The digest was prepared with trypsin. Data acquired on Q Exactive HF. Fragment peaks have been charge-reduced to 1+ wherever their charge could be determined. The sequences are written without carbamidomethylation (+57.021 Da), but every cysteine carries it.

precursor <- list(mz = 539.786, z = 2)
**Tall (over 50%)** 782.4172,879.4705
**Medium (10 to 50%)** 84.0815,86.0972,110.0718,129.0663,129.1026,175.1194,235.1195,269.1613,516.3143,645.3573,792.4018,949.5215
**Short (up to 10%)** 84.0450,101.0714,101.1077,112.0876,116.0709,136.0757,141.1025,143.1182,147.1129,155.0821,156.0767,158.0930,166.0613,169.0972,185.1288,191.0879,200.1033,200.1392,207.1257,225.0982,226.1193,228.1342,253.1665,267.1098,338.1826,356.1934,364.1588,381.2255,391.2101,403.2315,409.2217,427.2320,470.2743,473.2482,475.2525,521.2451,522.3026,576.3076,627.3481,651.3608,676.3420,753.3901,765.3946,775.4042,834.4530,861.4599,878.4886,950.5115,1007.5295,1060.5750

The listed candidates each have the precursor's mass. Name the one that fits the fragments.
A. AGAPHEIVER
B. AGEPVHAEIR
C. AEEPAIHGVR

Chosen: A (AGAPHEIVER).

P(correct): 99%
Fragment annotation: y1 175.1194 | y3 403.2315 | y4 516.3143 | y5 645.3573 | y6 782.4172 | y7 879.4705 | y8 950.5115 | y9 1007.5295 | b2 129.0663 | b3 200.1033 | b7 676.3420 | b8 775.4042 | y1-NH3 158.0930 | y5-H2O 627.3481 | y6-NH3 765.3946 | y7-H2O 861.4599 | a2 101.0714 | internal AP-CO 141.1025 | internal AP 169.0972 | internal PH-CO 207.1257 | internal GAP 226.1193 | internal PH 235.1195 | internal HE 267.1098 | imm E-H2O 84.0450 | imm L/I 86.0972 | imm H 110.0718 | imm R-NH3 112.0876